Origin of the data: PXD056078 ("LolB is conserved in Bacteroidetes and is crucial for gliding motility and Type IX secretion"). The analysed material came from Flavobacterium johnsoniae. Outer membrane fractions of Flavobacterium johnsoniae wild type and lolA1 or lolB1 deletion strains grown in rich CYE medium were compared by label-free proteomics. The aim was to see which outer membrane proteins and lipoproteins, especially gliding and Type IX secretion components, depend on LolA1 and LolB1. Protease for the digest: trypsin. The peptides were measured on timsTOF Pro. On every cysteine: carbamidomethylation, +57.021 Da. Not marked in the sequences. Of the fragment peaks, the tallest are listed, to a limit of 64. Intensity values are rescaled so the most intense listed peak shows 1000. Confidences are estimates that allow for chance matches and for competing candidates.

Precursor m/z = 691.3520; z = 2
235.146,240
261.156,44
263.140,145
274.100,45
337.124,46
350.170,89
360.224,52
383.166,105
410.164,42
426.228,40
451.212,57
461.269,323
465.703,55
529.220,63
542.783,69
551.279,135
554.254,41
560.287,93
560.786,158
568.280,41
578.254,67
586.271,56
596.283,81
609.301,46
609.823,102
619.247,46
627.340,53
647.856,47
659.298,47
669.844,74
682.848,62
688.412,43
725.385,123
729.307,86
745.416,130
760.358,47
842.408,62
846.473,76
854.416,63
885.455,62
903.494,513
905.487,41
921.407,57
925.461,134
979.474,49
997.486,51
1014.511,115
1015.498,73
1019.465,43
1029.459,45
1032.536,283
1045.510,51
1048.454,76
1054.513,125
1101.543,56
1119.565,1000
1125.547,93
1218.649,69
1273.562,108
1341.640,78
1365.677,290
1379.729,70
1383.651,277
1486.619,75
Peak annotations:
m/z 1119.565: y11
m/z 903.494: y9
m/z 461.269: y4
m/z 1032.536: y10
m/z 235.146: a2
m/z 263.140: b2
m/z 551.279: y11-H2O++
m/z 745.416: y7
m/z 1014.511: y10-H2O
m/z 609.823: y12++
m/z 560.287: y11++
m/z 350.170: b3
m/z 846.473: y8
m/z 1015.498: y10-NH3
m/z 1218.649: y12
m/z 682.848: parent-NH3++
m/z 1101.543: y11-H2O
m/z 360.224: y3
m/z 261.156: y2
m/z 688.412: y6
Proposed sequence: YVSEGTGNITVNK [0.99]
Molecular formula: C59H96N16O22
Calculated monoisotopic mass: 1380.6885 Da
Intensity explained: 52%
Protein match: Small ribosomal subunit protein uS9 (rpsI, A0A1M6R974)
Taxon: Flavobacterium johnsoniae
Measured neutral mass: 1380.689 Da
Peptide ends: one end was not made by the enzyme
Order not fixed by the main ion series: N8-I9, N12-K13